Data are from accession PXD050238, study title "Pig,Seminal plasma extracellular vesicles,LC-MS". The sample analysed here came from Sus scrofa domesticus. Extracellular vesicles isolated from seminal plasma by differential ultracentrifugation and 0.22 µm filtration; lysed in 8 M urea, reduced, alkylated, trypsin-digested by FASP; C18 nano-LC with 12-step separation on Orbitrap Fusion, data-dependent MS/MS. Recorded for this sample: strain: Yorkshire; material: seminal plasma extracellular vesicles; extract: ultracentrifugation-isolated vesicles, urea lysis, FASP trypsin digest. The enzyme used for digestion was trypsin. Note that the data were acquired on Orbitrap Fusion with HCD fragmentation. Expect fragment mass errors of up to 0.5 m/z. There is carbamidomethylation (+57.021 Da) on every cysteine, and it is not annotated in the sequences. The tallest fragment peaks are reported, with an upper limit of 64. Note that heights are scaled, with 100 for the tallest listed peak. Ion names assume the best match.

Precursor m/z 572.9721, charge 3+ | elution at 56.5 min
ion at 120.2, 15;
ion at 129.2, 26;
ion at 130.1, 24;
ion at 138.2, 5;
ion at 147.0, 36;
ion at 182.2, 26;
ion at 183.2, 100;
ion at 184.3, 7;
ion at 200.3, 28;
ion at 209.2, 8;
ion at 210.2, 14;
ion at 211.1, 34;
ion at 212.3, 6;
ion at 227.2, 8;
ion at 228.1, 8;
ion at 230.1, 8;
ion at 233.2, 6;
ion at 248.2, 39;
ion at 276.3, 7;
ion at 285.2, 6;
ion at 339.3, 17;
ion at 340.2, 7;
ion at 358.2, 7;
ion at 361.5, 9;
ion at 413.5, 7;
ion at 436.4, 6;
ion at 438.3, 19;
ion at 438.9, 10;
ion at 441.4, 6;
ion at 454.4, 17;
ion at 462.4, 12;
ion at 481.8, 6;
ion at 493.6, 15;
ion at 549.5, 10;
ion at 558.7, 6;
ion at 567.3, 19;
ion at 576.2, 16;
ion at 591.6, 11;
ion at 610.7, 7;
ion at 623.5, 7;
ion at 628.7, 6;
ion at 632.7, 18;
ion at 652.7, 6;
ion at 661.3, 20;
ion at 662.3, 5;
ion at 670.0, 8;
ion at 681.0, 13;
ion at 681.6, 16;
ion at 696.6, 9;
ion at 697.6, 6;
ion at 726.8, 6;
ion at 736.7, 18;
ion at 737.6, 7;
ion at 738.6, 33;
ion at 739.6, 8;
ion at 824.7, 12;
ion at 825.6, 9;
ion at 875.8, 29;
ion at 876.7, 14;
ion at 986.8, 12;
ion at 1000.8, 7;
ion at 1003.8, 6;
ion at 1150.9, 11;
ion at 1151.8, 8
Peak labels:
y1 +K 147.0
y2 +T 248.2
y3 +L 361.5
y4 +T 462.4
y5 +E 591.6
y6 +F 738.6
y7 +H 875.8
y7 2+ 438.3
y8 +Q 1003.8
y9 +F 1150.9
y9 2+ 576.2
y10 2+ +L 632.7
y11 2+ +P 681.0
b4 454.4
b10 2+ 628.7
y1-H2O 129.2
y8-H2O 2+ 493.6
y10-H2O 2+ 623.5
y12-H2O 2+ 736.7
b2-H2O 210.2
b2-NH3 211.1
b3-H2O 339.3
b4-H2O 436.4
b5-H2O 549.5
b6-H2O 696.6
b11-H2O 2+ 670.0
a2 200.3
immonium F 120.2
y6 13C 739.6
y7 13C 876.7
y9 13C 1151.8
Top hit: QVEPLFQHFETLTK [99%]
PTMs: none
Molecular formula: C80H121N19O23
Calculated monoisotopic mass: 1715.8883 Da
Backbone bonds with an ion: 11 of 13
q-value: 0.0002
Order not shown by the fragments: Q1-E3